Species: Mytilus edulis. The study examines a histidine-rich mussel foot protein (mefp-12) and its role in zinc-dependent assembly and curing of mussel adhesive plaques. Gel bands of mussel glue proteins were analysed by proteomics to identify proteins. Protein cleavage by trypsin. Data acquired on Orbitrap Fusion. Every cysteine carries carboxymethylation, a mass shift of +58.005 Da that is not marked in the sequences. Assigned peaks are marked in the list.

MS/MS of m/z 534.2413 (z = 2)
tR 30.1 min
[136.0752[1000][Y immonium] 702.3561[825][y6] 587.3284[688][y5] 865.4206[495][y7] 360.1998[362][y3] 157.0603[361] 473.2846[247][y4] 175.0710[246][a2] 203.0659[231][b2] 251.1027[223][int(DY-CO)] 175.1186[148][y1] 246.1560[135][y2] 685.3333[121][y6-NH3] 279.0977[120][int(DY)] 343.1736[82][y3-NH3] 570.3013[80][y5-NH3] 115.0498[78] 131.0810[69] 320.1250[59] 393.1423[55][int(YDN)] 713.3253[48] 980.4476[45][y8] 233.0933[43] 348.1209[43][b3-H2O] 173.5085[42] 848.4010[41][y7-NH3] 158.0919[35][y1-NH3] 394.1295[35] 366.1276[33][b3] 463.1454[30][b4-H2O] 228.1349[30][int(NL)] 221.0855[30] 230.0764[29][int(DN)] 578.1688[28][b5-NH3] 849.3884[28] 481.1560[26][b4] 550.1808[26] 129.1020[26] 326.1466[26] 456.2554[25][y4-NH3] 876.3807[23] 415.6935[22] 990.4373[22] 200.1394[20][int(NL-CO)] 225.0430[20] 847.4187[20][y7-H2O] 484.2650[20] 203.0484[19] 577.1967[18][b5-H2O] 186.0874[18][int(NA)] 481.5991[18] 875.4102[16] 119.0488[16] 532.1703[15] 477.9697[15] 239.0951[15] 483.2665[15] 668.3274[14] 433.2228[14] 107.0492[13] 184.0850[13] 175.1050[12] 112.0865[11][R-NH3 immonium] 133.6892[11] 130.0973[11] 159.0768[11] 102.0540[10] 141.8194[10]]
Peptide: SDYDNLNAR, probability 0.99
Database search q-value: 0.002
From protein: Paramyosin (MEDL_24660, A0A8S3RM96)
Organism: Mytilus edulis
Neutral mass: 1066.468 Da
Cleavage: one end was not made by the enzyme